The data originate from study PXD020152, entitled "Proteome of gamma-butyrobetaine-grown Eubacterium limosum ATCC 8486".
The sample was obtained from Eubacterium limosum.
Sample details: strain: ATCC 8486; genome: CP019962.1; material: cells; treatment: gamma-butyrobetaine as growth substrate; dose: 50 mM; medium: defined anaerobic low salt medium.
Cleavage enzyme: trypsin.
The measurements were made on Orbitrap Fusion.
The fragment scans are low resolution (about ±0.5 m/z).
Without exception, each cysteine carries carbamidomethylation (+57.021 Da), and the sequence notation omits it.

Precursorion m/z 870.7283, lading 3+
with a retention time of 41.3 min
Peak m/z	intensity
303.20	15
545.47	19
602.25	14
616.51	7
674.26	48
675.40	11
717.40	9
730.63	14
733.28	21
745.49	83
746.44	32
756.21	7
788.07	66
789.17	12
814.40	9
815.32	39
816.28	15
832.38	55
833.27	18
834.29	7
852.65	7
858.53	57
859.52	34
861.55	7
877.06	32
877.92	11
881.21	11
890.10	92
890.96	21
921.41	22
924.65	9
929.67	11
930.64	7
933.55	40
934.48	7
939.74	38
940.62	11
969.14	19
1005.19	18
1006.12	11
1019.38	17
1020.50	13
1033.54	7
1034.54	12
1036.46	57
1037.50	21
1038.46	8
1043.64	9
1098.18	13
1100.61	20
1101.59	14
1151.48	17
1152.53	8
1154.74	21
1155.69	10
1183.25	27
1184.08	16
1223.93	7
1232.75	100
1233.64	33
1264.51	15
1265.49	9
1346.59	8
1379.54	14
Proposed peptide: DENNEMVGFDIDMGNAIAEELGVK (confidence 0.99)
Elemental formula: C109H172N28O42S2
Share of listed intensity explained: 84%
Backbone bonds with an ion: 19 of 23
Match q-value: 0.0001
Protein: Basic amino acid ABC transporter substrate-binding protein (B2M23_17540, A0AAC9W4E4)
Neutral mass: 2609.163 Da
Fragment assignments:
y3: 303.20
y5: 545.47
y7: 745.49
y8: 858.53
y9: 929.67
y10: 1043.64
y11: 1100.61
y12++: 616.51
y13: 1346.59
y14++: 730.63
y15++: 788.07
y16++: 861.55
y17++: 890.10
y18++: 939.74
y19++: 1005.19
b5: 602.25
b6: 733.28
b7: 832.38
b9: 1036.46
b10: 1151.48
b11: 1264.51
b12: 1379.54
b13++: 756.21
b16++: 877.06
b17++: 933.55
b18++: 969.14
b19++: 1033.54
b20++: 1098.18
b21++: 1154.74
b22++: 1183.25
b23++: 1232.75
y16-H2O++: 852.65
b7-H2O: 814.40
b7-NH3: 815.32
b9-NH3: 1019.38
b17-H2O++: 924.65
y13++ or y6: 674.26
y7 iso1: 746.44
b7-NH3 iso1: 816.28
b7 iso1: 833.27
y8 iso1: 859.52
b9-NH3 iso1: 1020.50
b9 iso1: 1037.50
y11 iso1: 1101.59
b10 iso1: 1152.53
b11 iso1: 1265.49